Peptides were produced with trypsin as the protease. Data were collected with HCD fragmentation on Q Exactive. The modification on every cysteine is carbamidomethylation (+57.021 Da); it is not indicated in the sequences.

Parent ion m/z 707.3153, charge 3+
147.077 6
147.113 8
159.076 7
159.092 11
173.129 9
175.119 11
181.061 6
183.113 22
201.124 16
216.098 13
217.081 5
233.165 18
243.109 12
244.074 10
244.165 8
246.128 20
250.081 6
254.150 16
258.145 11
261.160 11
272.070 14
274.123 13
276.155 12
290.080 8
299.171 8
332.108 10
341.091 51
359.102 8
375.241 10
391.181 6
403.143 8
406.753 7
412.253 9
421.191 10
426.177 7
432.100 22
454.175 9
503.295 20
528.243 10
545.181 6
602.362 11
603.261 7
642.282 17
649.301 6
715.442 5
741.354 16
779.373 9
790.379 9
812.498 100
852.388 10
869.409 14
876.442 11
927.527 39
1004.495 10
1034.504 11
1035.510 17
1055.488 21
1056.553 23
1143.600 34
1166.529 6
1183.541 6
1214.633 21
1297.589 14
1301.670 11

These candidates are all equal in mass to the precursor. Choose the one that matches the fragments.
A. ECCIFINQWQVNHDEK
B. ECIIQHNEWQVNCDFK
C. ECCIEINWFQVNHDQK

ECCIFINQWQVNHDEK, option A.

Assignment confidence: 0.99
Peak labels:
432.100 → b3-H2O
1055.488 → y8
642.282 → y5
741.354 → y6
272.070 → b2-H2O
869.409 → y7
1297.589 → y10
276.155 → y2
159.092 → imm W
258.145 → y2-H2O
421.191 → int. CIF
528.243 → y4
852.388 → y7-NH3
779.373 → y12++
290.080 → b2
147.113 → y1
649.301 → y10++
1166.529 → y9-NH3
1183.541 → y9
391.181 → y3
545.181 → b4-H2O
Probable second peptide in the scan: LSASEDPLVQSLR [z=2] - y1 175.119, b2 201.124, y4 503.295, y5 602.362, b6 603.261, y6 715.442, y7 812.498, y8 927.527, y10 1143.600, y11 1214.633, y12 1301.670